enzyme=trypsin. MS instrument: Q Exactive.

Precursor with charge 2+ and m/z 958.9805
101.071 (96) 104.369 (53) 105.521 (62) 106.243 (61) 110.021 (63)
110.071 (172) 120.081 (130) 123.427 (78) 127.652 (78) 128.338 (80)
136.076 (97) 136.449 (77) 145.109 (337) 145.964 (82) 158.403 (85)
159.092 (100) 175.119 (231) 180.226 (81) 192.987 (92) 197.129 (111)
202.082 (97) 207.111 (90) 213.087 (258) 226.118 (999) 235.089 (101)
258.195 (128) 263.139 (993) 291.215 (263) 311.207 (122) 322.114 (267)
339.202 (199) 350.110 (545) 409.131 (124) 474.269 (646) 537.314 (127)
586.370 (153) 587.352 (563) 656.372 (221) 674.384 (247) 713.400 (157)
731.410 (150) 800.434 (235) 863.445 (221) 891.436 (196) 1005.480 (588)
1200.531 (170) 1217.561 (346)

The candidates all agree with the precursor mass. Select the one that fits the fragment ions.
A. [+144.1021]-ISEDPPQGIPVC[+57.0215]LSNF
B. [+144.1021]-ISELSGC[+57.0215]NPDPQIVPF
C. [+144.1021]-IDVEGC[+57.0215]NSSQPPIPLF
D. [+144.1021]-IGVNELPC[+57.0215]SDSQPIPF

It's B: [+144.1021]-ISELSGC[+57.0215]NPDPQIVPF.

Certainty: high, 99%
Identified fragments:
263.139 → y2
258.195 → b1
474.269 → b3
587.352 → b4
674.384 → b5
731.410 → b6
891.436 → b7
1005.480 → b8
1217.561 → b10
656.372 → b5-H2O
713.400 → b6-H2O
1200.531 → b10-NH3
863.445 → a7
197.129 → int(VP)
213.087 → int(PD)
226.118 → int(PQ)
339.202 → int(PQI)
101.071 → imm(Q)
120.081 → imm(F)
145.109 → intact tag